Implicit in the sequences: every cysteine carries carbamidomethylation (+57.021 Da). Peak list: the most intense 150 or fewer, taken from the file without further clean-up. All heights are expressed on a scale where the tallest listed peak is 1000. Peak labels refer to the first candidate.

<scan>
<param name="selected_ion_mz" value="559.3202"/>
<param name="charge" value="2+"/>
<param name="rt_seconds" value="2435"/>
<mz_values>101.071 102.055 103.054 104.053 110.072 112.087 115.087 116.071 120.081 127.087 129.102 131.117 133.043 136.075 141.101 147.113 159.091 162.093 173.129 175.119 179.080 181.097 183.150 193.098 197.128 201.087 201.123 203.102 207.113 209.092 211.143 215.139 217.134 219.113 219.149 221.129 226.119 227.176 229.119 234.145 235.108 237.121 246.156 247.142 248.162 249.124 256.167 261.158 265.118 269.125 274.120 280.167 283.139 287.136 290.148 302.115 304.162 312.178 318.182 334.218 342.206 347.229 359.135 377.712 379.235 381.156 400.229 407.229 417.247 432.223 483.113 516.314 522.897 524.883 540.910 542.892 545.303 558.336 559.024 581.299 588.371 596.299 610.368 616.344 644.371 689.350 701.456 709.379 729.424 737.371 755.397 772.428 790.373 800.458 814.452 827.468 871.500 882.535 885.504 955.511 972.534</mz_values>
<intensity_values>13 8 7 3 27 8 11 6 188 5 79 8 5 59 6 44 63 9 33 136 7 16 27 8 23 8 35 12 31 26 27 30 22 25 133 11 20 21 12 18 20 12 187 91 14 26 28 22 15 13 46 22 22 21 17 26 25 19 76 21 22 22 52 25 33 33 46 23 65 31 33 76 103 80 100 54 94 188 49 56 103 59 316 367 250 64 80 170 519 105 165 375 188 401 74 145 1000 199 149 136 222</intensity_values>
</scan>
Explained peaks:
112.087	immonium R-NH3
120.081	immonium F
175.119	y(1)
201.123	int. LD-CO
219.113	int. FA
219.149	a(2)
229.119	int. LD
246.156	y(2)
247.142	b(2)
256.167	int. AAL
290.148	int. FAA
318.182	b(3)
545.303	y(5)
616.344	y(6)
644.371	b(7)
729.424	y(7)
800.458	y(8)
871.500	y(9)
First choice: VFAALAALDAR (very high)
Molecular formula: C51H84N14O14
Calculated mass: 1116.6291 Da
Explained intensity: 43%
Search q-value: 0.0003
Observed mass: 1116.626 Da

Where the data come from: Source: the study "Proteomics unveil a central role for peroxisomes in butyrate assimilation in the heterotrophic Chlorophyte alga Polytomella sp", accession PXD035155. Sample origin: Polytomella sp. SAG 198.80. The sample: strain: SAG 198.80; material: cells; medium: HBP medium with butyrate (1 gC/L); time: exponential growth phase. The proteins underwent trypsin digestion. The mass spectrometer was Q Exactive HF.